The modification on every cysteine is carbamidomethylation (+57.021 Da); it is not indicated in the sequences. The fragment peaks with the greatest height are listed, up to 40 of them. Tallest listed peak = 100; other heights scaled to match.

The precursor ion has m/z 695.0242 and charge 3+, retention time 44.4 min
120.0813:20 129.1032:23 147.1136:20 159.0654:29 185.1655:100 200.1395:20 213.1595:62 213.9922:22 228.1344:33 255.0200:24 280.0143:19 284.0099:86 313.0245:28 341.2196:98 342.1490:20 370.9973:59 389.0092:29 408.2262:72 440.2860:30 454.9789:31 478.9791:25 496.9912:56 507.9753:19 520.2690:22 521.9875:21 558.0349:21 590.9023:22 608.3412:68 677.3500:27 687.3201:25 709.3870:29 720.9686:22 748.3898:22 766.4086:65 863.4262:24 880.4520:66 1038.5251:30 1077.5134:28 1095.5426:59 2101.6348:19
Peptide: IVQVMASTSAGGTNGTSINFK
Probability: 99%
Lower-ranked matches: none close
Modified residues: none; Mass error: +4.4 ppm; Source protein: Interleukin-31 receptor subunit alpha (IL31RA, Q8NI17); Location: 491-511
Annotated peaks: 147.1136: y1 +K; 408.2262: y3 +NF; 608.3412: y5 +SI; 709.3870: y6 +T; 766.4086: y7 +G; 880.4520: y8 +N; 1038.5251: y10 +GT; 1095.5426: y11 +G; 213.1595: b2 +IV; 341.2196: b3 +Q; 440.2860: b4 +V; 129.1032: y1-18; 863.4262: y8-17; 185.1655: a2; 200.1395: int(VQ-28); 228.1344: int(VQ); 120.0813: imm. F

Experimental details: The sample under study is from Homo sapiens. Ions fragmented via HCD.